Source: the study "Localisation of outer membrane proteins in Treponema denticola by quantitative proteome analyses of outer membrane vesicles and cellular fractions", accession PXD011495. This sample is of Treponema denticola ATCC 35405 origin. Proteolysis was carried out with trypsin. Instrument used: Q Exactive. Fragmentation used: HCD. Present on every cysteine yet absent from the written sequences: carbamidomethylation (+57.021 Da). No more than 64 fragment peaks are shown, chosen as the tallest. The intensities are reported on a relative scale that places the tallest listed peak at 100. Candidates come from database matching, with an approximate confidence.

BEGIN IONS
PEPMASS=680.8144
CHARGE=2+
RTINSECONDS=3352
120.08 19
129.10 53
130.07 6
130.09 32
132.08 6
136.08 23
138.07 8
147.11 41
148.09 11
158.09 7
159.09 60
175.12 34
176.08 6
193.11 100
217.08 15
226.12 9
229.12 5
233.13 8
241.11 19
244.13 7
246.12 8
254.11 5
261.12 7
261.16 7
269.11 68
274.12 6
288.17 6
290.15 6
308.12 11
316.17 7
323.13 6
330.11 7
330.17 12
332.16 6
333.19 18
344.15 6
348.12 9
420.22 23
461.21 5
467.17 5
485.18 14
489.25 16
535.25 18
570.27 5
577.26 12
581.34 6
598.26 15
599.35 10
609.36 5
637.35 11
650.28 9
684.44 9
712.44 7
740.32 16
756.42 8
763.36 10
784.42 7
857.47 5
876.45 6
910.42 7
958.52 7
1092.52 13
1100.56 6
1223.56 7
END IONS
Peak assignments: b_2 269.11, imm W 159.09, y_1-H2O 129.10, y_1 147.11, y_1-NH3 130.09, y_3 420.22, a_2 241.11, y_2 333.19, y_4 535.25, b_5 598.26, b_4 485.18, y_9 1092.52, internal SEI 330.17, y_6 763.36, internal MSE 348.12, y_5 650.28, internal MSE-H2O 330.11, y_10 1223.56, y_2-NH3 316.17, y_7 876.45, internal LDD 344.15, b_4-H2O 467.17, a_5 570.27, internal MSEI 461.21
Candidate: HMSEILDDSWK, 99%
Monoisotopic mass: 1359.6129 Da; Error: +1.0 ppm; Explained intensity: 50%; Bonds covered: 9 of 10; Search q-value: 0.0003; Measured neutral mass: 1359.614 Da; Residues the ladder does not order: S3-E4